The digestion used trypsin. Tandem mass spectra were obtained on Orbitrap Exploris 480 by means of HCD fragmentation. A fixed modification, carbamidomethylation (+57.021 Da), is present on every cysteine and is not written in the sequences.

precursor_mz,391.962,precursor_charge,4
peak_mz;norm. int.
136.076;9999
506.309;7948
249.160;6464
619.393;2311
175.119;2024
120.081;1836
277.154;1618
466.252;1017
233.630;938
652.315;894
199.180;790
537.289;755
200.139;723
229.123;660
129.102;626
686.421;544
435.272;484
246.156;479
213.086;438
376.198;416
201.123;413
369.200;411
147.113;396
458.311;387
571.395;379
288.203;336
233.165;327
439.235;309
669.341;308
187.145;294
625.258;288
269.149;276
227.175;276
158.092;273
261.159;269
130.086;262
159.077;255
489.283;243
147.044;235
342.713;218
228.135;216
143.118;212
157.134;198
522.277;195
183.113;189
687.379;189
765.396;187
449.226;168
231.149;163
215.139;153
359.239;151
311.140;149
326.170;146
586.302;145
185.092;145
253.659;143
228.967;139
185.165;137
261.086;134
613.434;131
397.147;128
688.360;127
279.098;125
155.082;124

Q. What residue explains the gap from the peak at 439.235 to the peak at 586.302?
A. The gap equals 147.067 and corresponds to phenylalanine (F), which has a residue mass of 147.068.

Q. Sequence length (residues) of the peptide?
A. The peptide has 13 residues.

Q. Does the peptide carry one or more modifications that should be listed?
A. No, there is none to report.

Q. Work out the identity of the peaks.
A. 120.081 = immonium F, 136.076 = immonium Y, 158.092 = y1-NH3, 175.119 = y1, 233.630 = y4²⁺, 269.149 = y5²⁺, 369.200 = y3, 439.235 = b3, 449.226 = y4-NH3, 466.252 = y4, 522.277 = p³⁺, 537.289 = y5, 586.302 = b4, 652.315 = y6, 669.341 = b5-H2O, 765.396 = y7

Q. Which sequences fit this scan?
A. KYFFTIIDAPGHR (firm)

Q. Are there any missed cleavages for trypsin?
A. 1, after K1.

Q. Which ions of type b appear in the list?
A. b3 and b4.

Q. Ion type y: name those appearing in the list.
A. y1, y3, y4, y5, y6 and y7.

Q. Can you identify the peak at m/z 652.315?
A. Ion y6 is the peak at m/z 652.315: the last 6 residues (DAPGHR), charge 1+.